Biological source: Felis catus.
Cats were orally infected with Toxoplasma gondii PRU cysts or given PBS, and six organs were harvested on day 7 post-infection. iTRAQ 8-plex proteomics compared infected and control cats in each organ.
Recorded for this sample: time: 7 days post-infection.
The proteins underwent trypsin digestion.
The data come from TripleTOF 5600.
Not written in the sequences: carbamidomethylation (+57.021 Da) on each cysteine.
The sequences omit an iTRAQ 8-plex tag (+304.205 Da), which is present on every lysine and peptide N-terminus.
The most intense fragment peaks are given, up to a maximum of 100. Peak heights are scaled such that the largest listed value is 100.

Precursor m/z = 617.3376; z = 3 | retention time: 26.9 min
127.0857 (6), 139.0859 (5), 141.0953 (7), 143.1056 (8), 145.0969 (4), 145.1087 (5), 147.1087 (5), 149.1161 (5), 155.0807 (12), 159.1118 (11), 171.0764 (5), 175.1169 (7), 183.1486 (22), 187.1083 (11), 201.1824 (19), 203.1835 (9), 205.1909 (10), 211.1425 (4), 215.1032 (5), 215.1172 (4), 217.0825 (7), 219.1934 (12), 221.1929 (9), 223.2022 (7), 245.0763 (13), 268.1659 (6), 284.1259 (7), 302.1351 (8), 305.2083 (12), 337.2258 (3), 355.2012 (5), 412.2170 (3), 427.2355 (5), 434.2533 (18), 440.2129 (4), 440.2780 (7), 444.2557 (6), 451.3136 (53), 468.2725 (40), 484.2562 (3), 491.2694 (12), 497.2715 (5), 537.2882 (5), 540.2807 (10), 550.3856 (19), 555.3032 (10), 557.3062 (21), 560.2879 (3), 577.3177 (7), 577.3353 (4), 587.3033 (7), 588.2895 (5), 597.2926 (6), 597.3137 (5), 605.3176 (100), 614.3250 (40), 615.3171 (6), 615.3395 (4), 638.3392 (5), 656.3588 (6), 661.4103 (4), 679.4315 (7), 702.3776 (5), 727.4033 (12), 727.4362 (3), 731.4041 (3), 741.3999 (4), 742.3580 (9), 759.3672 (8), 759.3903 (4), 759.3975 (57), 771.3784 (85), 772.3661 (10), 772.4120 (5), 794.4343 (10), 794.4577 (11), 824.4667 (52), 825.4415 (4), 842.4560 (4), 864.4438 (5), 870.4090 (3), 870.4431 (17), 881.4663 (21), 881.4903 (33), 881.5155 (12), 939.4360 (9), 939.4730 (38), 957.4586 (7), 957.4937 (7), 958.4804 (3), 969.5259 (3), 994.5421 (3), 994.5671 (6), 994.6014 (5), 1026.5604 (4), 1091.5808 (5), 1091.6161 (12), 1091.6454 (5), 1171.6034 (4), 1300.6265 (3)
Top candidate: YSTDVSVDEVK
Confidence in the match: very high, 99%
Next best: none found
Mods: only the fixed ones
Elemental formula: C67[13C]14H132N18[15N]2O28
Theoretical neutral mass: 1848.9930 Da
Cleavages seen: 10 of 10
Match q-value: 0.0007
Protein: Glutamate dehydrogenase 1, mitochondrial (GLUD1, A0ABI7WMV6)
Location: 159-169
Taxon: Felis catus
Order not shown by the fragments: none
Peak annotations:
| m/z | ion |
|---|---|
| 771.3784 | b4 |
| 451.3136 | y1 |
| 468.2725 | b1 |
| 939.4730 | b6-H2O |
| 550.3856 | y2 |
| 870.4431 | b5 |
| 794.4577 | y4 |
| 555.3032 | b2 |
| 302.1351 | DVS internal |
| 440.2780 | a1 |
| 957.4937 | b6 |
| 284.1259 | DVS-H2O internal |
| 679.4315 | y3 |
| 656.3588 | b3 |
| 638.3392 | b3-H2O |
| 537.2882 | b2-H2O |
| 842.4560 | a5 |
| 661.4103 | y3-H2O |
| 1300.6265 | b9 |